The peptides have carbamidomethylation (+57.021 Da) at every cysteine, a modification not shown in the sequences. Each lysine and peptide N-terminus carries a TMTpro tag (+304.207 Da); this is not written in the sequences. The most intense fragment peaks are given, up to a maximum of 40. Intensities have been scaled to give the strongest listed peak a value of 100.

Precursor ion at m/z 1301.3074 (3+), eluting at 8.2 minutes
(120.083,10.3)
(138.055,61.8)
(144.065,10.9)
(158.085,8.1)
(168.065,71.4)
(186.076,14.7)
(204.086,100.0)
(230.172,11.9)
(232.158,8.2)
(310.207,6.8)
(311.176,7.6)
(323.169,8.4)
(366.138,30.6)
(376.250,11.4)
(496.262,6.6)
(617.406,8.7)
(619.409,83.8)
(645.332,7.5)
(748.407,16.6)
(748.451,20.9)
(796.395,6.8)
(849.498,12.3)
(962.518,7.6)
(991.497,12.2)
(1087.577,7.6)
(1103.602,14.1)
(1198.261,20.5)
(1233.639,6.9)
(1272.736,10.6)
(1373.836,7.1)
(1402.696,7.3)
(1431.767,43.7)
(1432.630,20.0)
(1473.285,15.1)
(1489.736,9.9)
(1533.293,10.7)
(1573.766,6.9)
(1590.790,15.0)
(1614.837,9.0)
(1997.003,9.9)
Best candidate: ADGTVNQIEGEATPVNLTEPAK carrying about 1038 Da of N-glycan of unsettled composition, taking the precursor as the M+1 isotope peak
Confidence: 0.90
Fragment ions: oxonium HexNAc fragment = 138.055, oxonium HexNAc fragment = 144.065, oxonium HexNAc-2H2O = 168.065, oxonium HexNAc-H2O = 186.076, oxonium HexNAc = 204.086, y3++ = 310.207, oxonium HexHexNAc = 366.138, b1 = 376.250, y3 = 619.409, b5 = 748.407, y4 = 748.451, y5 = 849.498, b8 = 1103.602, Y4+++ = 1198.261, y9 = 1272.736, Y0++ = 1431.767, b12 = 1489.736, Y1++ = 1533.293, b13-NH3 = 1573.766, b13 = 1590.790, b17-NH3 = 1997.003

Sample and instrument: Source organism: Homo sapiens. Experimental condition: run type: fraction series; material: spinal cord tissue; extract: high-pH reversed-phase peptide fraction; fraction: 54. Proteins were proteolysed with trypsin. How were the spectra acquired? On Orbitrap Astral, using HCD.